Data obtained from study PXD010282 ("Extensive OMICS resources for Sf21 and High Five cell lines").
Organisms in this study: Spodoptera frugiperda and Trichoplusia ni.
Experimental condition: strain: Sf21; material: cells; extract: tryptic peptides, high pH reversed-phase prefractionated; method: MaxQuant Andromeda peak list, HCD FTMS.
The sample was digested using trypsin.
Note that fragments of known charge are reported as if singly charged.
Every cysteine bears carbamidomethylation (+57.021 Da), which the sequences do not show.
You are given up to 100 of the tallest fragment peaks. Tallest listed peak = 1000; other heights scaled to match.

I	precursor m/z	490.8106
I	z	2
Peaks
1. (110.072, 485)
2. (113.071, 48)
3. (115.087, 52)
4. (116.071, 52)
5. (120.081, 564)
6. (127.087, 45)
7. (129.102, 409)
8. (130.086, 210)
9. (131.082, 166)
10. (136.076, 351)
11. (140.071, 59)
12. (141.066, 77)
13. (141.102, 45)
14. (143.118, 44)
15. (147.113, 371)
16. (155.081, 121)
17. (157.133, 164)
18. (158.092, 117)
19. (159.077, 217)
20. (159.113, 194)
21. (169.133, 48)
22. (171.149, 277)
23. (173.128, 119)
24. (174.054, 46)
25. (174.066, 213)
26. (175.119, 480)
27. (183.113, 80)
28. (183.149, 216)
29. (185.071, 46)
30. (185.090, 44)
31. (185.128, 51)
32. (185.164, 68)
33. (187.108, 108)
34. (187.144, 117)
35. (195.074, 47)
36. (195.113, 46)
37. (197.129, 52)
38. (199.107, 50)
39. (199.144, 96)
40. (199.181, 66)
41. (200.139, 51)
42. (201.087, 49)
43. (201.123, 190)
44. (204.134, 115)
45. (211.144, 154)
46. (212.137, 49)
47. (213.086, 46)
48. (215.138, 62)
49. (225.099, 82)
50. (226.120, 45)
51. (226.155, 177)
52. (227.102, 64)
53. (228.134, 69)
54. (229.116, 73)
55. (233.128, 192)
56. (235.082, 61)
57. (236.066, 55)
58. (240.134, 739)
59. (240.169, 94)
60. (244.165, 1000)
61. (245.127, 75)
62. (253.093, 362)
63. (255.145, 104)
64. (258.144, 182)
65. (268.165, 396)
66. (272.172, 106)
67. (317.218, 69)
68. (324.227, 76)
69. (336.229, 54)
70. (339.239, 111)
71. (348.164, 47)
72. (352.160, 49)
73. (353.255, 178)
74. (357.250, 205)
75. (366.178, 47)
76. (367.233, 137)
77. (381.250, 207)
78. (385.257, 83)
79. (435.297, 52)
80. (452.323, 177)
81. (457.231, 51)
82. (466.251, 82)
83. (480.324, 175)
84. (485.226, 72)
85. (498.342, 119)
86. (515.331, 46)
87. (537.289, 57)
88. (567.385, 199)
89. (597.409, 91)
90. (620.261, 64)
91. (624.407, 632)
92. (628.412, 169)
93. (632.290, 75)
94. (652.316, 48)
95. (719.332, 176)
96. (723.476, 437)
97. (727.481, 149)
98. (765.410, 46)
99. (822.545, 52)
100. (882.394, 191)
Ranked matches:
- ASVVGPILPK	99%
Monoisotopic mass: 979.6066 Da | Mass error: +0.0 ppm | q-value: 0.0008 | Order not shown by the fragments: A1-S2, P6-I7
Assignments: 129.102 (y1-18); 130.086 (y1-17); 131.082 (a2); 141.066 (b2-18); 147.113 (y1); 159.077 (b2); 226.155 (y2-18); 240.134 (b3-18); 244.165 (y2); 258.144 (b3); 268.165 (internal GPI); 324.227 (internal PIL); 339.239 (y3-18); 357.250 (y3); 367.233 (internal VGPI); 381.250 (internal GPIL); 452.323 (y4-18); 567.385 (y5); 624.407 (y6); 723.476 (y7); 822.545 (y8)